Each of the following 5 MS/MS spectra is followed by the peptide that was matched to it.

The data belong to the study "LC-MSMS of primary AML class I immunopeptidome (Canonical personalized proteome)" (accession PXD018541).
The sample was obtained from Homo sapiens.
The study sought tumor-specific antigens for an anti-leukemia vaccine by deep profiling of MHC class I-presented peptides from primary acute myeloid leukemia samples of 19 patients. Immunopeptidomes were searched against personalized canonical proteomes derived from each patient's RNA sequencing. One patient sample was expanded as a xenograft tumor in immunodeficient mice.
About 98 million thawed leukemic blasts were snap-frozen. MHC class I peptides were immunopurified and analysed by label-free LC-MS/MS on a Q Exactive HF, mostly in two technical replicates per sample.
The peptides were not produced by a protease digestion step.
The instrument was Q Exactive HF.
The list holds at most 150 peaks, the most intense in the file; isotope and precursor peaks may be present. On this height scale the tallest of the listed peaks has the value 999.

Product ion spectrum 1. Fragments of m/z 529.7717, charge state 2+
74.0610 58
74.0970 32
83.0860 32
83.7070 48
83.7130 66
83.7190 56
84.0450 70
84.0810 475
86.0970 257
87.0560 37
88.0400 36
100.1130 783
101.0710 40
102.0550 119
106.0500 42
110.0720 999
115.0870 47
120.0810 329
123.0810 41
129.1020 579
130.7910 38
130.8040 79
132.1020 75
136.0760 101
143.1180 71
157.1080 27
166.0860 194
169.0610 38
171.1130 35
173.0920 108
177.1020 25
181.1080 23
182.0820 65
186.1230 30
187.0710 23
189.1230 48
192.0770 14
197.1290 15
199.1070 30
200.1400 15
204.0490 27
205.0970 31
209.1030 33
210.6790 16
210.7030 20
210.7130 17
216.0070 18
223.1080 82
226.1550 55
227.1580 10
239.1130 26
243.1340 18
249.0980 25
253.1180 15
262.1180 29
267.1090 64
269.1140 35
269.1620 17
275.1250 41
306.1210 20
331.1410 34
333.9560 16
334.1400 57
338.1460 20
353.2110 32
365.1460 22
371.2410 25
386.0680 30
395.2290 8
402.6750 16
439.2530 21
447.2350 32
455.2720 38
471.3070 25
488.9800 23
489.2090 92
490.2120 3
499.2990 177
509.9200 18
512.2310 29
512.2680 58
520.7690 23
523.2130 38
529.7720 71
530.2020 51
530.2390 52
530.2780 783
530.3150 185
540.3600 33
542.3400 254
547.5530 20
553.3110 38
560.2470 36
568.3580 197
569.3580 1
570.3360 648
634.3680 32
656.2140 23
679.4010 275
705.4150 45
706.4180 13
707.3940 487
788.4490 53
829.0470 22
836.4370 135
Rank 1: RTIQAHEGF
Estimated confidence: very high
Monoisotopic mass: 1057.5305 Da
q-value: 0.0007
Observed mass: 1057.529 Da
Marked peaks: y1 at 166.09; y2 at 223.11; y4 at 489.21; y5 at 560.25; b3 at 371.24; b4 at 499.30; b5 at 570.34; b6 at 707.39; b7 at 836.44; b8 2+ at 447.24; y2-H2O at 205.10; y3-H2O at 334.14; b5-NH3 at 553.31; a4 at 471.31; a5 at 542.34; a6 at 679.40; precursor-H2O 2+ at 520.77; precursor 2+ at 529.77; int EG-H2O at 169.06; int AH-CO at 181.11; int EG at 187.07; int AH at 209.10; int HE-CO at 239.11; int HE-H2O at 249.10; int HE at 267.11; int AHE at 338.15; imm T at 74.06; imm E-H2O at 84.05; imm L/I at 86.10; imm Q at 101.07; imm E at 102.06; imm H at 110.07; imm F at 120.08; y4 M+1 at 490.21

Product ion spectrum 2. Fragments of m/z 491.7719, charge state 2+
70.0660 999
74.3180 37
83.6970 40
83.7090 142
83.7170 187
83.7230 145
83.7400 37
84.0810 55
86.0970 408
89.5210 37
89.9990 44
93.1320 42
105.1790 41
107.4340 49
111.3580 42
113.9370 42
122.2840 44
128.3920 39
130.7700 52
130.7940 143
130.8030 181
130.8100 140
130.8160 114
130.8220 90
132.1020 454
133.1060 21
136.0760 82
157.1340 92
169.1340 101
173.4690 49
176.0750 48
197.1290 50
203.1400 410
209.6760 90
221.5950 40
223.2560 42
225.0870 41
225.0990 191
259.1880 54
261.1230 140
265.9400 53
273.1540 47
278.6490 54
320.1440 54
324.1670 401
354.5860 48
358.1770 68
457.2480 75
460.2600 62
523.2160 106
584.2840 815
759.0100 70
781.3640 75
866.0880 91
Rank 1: SHVPYPVAL
Estimated confidence: very high
Monoisotopic mass: 981.5284 Da
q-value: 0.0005
Observed mass: 981.529 Da
Marked peaks: y1 at 132.10; y2 at 203.14; b2 at 225.10; b3 at 324.17; b5 at 584.28; int VP-CO at 169.13; int VP at 197.13; int PY at 261.12; int PYP at 358.18; int VPYP at 457.25; imm P at 70.07; imm L/I at 86.10; imm Y at 136.08; y1 M+1 at 133.11

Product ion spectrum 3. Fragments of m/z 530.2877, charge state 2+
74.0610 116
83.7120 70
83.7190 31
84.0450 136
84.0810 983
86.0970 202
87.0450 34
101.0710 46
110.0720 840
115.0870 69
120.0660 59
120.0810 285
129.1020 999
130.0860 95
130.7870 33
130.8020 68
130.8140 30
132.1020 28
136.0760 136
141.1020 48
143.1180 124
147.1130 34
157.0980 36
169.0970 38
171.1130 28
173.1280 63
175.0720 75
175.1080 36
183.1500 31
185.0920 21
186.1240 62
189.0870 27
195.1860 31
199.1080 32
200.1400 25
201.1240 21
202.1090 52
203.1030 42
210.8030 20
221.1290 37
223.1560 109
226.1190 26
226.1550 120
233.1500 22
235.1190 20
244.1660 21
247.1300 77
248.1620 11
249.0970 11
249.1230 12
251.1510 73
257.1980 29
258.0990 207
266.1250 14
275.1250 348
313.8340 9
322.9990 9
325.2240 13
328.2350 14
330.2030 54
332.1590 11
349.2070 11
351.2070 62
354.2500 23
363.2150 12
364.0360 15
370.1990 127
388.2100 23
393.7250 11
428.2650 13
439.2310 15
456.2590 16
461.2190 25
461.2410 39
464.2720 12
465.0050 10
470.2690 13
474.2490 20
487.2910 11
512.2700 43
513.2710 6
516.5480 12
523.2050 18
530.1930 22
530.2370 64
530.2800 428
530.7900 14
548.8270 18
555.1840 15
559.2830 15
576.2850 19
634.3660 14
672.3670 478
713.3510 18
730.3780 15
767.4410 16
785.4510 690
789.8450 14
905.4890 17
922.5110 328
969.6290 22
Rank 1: HHIGREPTL
Estimated confidence: very high
Monoisotopic mass: 1058.5621 Da
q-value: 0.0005
Observed mass: 1058.561 Da
Marked peaks: y1 at 132.10; y2 at 233.15; y3 at 330.20; y6 at 672.37; y7 at 785.45; y8 at 922.51; b2 at 275.13; b3 at 388.21; b6 at 730.38; y7-H2O at 767.44; y8-NH3 at 905.49; b3-H2O at 370.20; b6-NH3 at 713.35; a2 at 247.13; int IGRE at 456.26; int HIGR at 464.27; imm T at 74.06; imm E-H2O at 84.05; imm L/I at 86.10; imm H at 110.07

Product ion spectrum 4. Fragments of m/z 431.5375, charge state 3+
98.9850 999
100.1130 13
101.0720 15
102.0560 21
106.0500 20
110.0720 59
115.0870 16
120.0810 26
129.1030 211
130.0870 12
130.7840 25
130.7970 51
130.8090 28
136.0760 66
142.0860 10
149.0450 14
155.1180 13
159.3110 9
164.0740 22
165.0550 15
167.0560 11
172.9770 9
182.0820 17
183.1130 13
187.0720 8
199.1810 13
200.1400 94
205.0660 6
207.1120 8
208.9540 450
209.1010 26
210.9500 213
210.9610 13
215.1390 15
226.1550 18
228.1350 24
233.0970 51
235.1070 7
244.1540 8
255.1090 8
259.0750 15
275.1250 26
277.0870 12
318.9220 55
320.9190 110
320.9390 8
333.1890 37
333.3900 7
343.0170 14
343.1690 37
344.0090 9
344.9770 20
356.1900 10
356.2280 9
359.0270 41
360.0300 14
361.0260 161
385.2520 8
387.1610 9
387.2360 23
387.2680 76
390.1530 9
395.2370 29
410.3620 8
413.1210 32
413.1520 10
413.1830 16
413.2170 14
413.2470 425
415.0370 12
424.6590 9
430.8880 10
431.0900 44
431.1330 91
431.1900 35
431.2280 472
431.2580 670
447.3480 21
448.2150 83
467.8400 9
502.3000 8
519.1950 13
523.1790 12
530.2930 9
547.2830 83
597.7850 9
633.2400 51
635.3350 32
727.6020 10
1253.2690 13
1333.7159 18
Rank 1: HHDENLVDRSA
Estimated confidence: high
Monoisotopic mass: 1291.5905 Da
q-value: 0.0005
Observed mass: 1291.591 Da
Marked peaks: y3 at 333.19; y4 at 448.22; y5 at 547.28; b2 at 275.13; b3 at 390.15; b4 at 519.20; b5 at 633.24; imm E at 102.06; imm H at 110.07

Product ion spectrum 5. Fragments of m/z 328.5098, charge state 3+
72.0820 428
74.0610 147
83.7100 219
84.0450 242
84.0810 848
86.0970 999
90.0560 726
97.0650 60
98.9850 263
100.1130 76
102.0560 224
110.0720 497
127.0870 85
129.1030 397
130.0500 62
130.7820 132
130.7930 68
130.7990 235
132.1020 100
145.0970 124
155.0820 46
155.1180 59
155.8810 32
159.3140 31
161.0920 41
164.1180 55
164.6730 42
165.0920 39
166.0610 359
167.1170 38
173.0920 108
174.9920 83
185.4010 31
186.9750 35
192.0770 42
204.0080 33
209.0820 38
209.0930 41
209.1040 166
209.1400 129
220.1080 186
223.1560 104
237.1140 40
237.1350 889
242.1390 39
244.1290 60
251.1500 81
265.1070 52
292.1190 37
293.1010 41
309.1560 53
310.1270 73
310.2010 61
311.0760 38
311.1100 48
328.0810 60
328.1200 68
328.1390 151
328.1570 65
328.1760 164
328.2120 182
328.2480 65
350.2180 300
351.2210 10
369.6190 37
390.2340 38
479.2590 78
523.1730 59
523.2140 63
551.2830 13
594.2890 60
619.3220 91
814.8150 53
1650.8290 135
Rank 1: VHIEDKTAA
Estimated confidence: very high
Monoisotopic mass: 982.5084 Da
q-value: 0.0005
Observed mass: 982.508 Da
Marked peaks: y1 at 90.06; y2 at 161.09; y4 at 390.23; b2 at 237.14; b3 at 350.22; b4 at 479.26; b5 at 594.29; y3-H2O at 244.13; a2 at 209.14; int TA-CO at 145.10; int TA-H2O at 155.08; int TA at 173.09; int HI-CO at 223.16; int HI at 251.15; imm V at 72.08; imm T at 74.06; imm E-H2O at 84.05; imm K-NH3 at 84.08; imm L/I at 86.10; imm E at 102.06; imm H at 110.07; b3 M+1 at 351.22